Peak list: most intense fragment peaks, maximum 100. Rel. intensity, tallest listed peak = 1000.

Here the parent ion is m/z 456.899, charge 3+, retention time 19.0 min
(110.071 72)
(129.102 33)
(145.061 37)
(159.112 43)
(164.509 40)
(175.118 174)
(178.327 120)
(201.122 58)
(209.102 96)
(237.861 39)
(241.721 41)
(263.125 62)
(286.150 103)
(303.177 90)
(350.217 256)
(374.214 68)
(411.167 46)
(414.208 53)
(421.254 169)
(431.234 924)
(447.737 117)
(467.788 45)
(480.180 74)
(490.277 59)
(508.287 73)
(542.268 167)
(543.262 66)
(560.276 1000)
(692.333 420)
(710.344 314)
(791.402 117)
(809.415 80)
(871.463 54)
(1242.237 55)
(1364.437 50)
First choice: VIHASDSVEGAQR
Confidence in the match: high
Monoisotopic mass: 1367.6793 Da; Intensity explained: 81%; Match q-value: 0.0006; Protein match: Nucleoside diphosphate kinase, mitochondrial (NME4, O00746); Order taken from the database: V1-H3, D6-S7
Annotation:
mz,ion
560.276,y(5)
431.234,y(4)
692.333,b(7)-18
710.344,b(7)
350.217,b(3)
175.118,y(1)
421.254,b(4)
542.268,y(5)-18
791.402,b(8)-18
286.150,y(2)-17
209.102,internal-HA
303.177,y(2)
809.415,b(8)
508.287,b(5)
110.071,immonium H
374.214,y(3)
490.277,b(5)-18
414.208,y(4)-17

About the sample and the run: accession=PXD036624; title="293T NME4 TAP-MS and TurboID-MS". The origin of the sample is Homo sapiens. The sample: strain: HEK293T; material: cells; treatment: bait: NME4. Digestion protease: trypsin. Fragmentation by HCD; spectra measured on Q Exactive HF.